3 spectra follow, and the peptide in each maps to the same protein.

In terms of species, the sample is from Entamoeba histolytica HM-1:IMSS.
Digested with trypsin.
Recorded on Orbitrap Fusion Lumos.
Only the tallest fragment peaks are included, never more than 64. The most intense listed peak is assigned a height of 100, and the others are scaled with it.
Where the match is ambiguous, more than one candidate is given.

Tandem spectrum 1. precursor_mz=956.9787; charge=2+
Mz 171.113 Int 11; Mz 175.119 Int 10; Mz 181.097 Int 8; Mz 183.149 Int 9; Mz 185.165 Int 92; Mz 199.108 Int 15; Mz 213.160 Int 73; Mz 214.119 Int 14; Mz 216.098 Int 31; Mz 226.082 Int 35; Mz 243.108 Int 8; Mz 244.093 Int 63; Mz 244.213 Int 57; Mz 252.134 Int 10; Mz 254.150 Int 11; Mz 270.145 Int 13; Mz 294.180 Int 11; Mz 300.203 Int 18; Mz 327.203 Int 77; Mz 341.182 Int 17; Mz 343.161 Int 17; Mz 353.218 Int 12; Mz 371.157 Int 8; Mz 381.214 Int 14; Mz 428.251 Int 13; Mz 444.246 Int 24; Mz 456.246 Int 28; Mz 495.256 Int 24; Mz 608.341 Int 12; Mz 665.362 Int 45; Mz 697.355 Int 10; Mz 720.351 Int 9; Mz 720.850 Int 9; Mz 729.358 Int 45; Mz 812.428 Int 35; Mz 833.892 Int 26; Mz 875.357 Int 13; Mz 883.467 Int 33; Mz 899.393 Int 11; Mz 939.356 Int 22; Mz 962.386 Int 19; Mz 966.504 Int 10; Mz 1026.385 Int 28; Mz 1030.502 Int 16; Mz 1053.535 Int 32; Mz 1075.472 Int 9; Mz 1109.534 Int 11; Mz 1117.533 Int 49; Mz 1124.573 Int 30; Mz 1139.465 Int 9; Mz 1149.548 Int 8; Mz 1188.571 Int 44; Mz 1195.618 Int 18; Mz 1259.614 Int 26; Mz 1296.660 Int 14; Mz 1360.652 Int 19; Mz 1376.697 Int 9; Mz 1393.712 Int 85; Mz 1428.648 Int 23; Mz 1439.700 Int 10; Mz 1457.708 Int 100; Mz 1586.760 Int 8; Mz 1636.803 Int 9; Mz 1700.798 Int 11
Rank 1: IVNEPTAASM[+15.9949]AFGLNSFK
Confidence in the match: very high
Other possibilities: none close
Ions assigned:
171.113 → internal-GL
181.097 → internal-PT-H2O
185.165 → a2+
199.108 → internal-PT
213.160 → b2+
214.119 → internal-VN
216.098 → internal-NE-CO
226.082 → internal-NE-H2O
244.093 → internal-NE
252.134 → internal-PTA-H2O
270.145 → internal-PTA
294.180 → y2+
327.203 → b3+
341.182 → internal-PTAA
343.161 → internal-VNE
381.214 → y3+
428.251 → a4+
456.246 → b4+
495.256 → y4+
608.341 → y5+
665.362 → y6+
697.355 → y14-CH4SO++
720.351 → y14-H2O++
720.850 → y14-NH3++
729.358 → y14++
812.428 → y7+
966.504 → y9-CH4SO+
1053.535 → y10-CH4SO+
1117.533 → y10+
1124.573 → y11-CH4SO+
1188.571 → y11+
1195.618 → y12-CH4SO+
1259.614 → y12+
1296.660 → y13-CH4SO+
1360.652 → y13+
1393.712 → y14-CH4SO+
1439.700 → y14-H2O+
1457.708 → y14+
1586.760 → y15+
1636.803 → y16-CH4SO+
1700.798 → y16+

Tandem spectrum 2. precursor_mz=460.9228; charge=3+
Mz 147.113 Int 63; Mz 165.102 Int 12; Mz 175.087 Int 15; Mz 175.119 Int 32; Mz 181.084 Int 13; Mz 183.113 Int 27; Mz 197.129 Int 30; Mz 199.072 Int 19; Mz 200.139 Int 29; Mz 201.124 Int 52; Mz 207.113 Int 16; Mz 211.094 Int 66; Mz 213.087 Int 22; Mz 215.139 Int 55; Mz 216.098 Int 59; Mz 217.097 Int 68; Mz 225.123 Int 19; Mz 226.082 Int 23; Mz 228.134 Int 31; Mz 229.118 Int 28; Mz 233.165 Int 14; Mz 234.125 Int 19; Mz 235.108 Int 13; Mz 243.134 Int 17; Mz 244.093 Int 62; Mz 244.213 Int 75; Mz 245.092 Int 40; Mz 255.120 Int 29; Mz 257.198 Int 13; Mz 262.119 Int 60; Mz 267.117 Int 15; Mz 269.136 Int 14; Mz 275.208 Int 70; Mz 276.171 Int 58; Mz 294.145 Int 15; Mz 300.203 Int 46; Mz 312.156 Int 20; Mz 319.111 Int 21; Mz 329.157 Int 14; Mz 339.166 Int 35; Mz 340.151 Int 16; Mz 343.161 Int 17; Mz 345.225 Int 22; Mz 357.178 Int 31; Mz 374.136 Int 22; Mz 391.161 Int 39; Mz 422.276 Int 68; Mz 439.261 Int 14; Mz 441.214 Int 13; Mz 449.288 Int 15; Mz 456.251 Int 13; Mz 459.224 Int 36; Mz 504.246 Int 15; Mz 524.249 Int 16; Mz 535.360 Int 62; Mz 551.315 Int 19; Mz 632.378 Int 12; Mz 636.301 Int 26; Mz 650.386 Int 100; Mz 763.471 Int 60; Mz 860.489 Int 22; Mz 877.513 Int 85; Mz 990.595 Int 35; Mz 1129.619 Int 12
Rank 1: FNELNLDLFKK
Confidence in the match: very high
Other possibilities: none close
Ions assigned:
147.113 → y1+
234.125 → a2+
245.092 → b2-NH3+
257.198 → y2-H2O+
262.119 → b2+
275.208 → y2+
339.166 → internal-NEL-H2O
343.161 → internal-NLD
357.178 → internal-NEL
374.136 → b3-NH3+
391.161 → b3+
422.276 → y3+
439.261 → y7++
504.246 → b4+
535.360 → y4+
551.315 → y9-H2O++
632.378 → y5-H2O+
650.386 → y5+
763.471 → y6+
860.489 → y7-NH3+
877.513 → y7+
990.595 → y8+

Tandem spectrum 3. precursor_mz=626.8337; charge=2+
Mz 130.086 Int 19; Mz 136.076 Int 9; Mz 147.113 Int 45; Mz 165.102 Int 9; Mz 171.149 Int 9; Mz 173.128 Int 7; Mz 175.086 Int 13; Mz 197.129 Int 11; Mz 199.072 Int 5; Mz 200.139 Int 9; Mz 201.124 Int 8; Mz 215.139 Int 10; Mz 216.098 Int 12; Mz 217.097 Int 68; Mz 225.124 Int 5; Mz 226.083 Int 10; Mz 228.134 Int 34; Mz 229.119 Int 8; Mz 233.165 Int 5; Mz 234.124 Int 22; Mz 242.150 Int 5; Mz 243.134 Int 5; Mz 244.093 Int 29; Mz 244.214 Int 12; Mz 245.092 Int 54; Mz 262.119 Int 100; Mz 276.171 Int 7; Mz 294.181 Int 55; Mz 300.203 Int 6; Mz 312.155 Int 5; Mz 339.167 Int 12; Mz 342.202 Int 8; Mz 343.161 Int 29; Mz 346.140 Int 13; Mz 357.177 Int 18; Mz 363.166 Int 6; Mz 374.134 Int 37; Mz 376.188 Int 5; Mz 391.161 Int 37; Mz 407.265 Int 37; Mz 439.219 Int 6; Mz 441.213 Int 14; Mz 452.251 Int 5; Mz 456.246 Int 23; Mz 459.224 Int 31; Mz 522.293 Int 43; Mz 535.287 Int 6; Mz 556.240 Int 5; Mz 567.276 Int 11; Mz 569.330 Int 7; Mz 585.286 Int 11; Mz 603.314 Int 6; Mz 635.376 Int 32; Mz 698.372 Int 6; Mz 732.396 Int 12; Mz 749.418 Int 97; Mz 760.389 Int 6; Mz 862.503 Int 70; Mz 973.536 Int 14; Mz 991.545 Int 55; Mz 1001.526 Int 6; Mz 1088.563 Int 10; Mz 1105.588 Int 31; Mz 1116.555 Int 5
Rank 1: FNELNLDLFK
Confidence in the match: very high
Other possibilities: none close
Ions assigned:
130.086 → y1-NH3+
147.113 → y1+
200.139 → internal-LN-CO
201.124 → internal-LD-CO
215.139 → internal-EL-CO
216.098 → internal-NE-CO
225.124 → internal-EL-H2O
226.083 → internal-NE-H2O
228.134 → internal-LN
229.119 → internal-LD
234.124 → a2+
243.134 → internal-EL
244.093 → internal-NE
245.092 → b2-NH3+
262.119 → b2+
276.171 → y2-H2O+
294.181 → y2+
339.167 → internal-NEL-H2O
342.202 → internal-LDL
343.161 → internal-NLD
357.177 → internal-NEL
363.166 → a3+
374.134 → b3-NH3+
376.188 → internal-DLF
391.161 → b3+
407.265 → y3+
456.246 → internal-LNLD
522.293 → y4+
635.376 → y5+
732.396 → y6-NH3+
749.418 → y6+
862.503 → y7+
973.536 → y8-H2O+
991.545 → y8+
1088.563 → y9-NH3+
1105.588 → y9+

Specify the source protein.
Heat shock protein 70 family (EHI_001950, C4M5K9).

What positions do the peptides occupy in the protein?
IVNEPTAASMAFGLNSFK (186-203), FNELNLDLFK (315-324), FNELNLDLFKK (315-325).

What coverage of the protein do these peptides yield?
Coverage: 29 of 660 residues, 4%.